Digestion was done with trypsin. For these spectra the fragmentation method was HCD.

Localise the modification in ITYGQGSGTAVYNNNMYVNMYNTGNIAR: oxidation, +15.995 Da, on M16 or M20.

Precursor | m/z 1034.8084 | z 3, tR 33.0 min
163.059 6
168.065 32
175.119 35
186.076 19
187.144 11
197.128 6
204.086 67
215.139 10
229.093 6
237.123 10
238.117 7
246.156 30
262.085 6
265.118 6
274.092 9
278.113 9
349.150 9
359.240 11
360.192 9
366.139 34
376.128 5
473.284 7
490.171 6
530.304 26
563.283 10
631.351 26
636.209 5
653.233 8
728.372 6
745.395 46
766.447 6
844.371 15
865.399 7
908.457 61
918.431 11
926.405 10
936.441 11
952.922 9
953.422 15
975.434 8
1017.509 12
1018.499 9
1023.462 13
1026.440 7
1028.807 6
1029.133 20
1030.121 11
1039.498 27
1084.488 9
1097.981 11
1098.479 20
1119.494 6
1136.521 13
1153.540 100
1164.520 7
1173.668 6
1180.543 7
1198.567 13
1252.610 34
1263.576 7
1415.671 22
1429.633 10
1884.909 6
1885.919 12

So it is M16: ITYGQGSGTAVYNNNM[+15.9949]YVNMYNTGNIAR. The fragment evidence, y9 at 1039.498, y10 at 1153.540 and y11 at 1252.610, agrees with M16 but not with M20.

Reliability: almost certain, 99%
Fragment annotation: y1 = 175.119, a2 = 187.144, b2-H2O = 197.128, b2 = 215.139, int(NN) = 229.093, int(TY-CO) = 237.123, y2 = 246.156, int(NM[+15.9949]) = 262.085, int(TY) = 265.118, int(YN) = 278.113, int(YGQ) = 349.150, y3 = 359.240, b3-H2O = 360.192, int(NNM[+15.9949]) = 376.128, y4 = 473.284, int(NNNM[+15.9949]) = 490.171, y5 = 530.304, b5 = 563.283, y6 = 631.351, y7-NH3 = 728.372, y7 = 745.395, b9 = 865.399, y8 = 908.457, b10-H2O = 918.431, b10 = 936.441, y16^2+ = 952.922, y16^2+ iso1 = 953.422, p-H2O^3+ = 1028.807, p-NH3^3+ = 1029.133, y9 = 1039.498, y10-NH3 = 1136.521, y10 = 1153.540, b12 = 1198.567, y11 = 1252.610, y12 = 1415.671